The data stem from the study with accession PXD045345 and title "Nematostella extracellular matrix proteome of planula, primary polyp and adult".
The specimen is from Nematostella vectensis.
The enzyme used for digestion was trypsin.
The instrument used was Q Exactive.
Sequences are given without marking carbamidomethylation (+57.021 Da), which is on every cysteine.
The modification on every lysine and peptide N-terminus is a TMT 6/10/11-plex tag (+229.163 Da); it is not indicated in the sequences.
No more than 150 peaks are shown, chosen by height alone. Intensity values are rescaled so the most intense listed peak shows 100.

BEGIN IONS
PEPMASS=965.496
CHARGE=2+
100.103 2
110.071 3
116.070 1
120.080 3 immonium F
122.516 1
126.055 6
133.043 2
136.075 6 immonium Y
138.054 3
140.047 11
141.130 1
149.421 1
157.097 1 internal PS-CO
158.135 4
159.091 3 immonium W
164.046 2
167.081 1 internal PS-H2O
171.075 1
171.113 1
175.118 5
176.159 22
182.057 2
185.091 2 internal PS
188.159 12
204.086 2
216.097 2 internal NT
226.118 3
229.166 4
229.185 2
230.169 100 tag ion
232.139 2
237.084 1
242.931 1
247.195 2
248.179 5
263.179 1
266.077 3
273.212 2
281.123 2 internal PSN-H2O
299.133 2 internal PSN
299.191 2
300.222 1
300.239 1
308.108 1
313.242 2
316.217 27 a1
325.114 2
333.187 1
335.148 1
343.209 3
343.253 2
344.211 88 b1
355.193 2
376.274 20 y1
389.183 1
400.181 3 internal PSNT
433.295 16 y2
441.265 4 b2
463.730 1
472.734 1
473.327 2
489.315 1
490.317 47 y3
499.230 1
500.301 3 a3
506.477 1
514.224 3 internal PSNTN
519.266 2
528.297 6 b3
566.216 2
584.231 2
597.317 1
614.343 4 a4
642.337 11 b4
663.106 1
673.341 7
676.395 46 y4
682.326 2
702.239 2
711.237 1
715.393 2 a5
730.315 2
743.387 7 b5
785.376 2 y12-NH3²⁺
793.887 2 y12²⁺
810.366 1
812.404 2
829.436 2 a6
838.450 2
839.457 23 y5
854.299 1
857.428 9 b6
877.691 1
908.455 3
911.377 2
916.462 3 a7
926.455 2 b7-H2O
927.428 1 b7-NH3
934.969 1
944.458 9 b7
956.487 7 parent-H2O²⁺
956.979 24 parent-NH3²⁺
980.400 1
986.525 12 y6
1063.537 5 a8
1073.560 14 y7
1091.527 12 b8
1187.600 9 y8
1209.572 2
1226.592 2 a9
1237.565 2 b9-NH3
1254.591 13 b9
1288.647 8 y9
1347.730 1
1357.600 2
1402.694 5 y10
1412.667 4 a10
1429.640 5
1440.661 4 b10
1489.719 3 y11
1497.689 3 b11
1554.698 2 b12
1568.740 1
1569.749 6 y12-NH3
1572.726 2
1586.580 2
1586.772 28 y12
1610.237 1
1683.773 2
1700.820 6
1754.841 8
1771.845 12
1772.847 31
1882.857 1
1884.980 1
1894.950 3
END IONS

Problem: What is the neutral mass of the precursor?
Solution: By the relation M = (m/z − 1.00728) × 2, M is 1928.977 Da.

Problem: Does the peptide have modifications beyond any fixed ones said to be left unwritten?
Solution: No modification to report.

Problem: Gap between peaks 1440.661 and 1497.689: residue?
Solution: The separation is 57.028, consistent with glycine (G) at residue mass 57.021.

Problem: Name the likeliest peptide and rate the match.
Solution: {"NPSNTNSFYWGGK": 0.99}